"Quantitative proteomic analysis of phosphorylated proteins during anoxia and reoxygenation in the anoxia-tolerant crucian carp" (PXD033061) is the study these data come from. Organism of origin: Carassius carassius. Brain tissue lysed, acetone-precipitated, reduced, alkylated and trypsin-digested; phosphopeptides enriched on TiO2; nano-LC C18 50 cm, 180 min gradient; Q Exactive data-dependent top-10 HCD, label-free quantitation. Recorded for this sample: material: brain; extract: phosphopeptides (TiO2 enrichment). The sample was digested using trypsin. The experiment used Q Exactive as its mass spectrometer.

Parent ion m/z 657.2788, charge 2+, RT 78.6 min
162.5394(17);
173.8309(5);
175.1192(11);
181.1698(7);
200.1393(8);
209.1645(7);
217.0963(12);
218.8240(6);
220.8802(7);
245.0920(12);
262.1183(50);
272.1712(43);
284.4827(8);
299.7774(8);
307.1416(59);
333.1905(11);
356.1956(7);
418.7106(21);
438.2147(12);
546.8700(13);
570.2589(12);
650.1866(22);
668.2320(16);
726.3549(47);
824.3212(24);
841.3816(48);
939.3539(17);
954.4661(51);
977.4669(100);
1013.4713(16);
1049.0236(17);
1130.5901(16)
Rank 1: FNLDGVNDS(ph)PR (99%)
Modifications: phosphorylation on S9 | Elemental formula: C52H81N16O22P | Calculated mass: 1312.5449 Da | Error: -1.4 ppm | Share of listed intensity explained: 47% | Backbone bonds with an ion: 6 of 10 | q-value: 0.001 | Measured neutral mass: 1312.543 Da
Annotated peaks:
175.1192	y1
245.0920	b2-NH3
262.1183	b2
272.1712	y2
570.2589	y5-H3PO4
668.2320	y5
726.3549	y7-H3PO4
824.3212	y7
841.3816	y8-H3PO4
939.3539	y8
954.4661	y9-H3PO4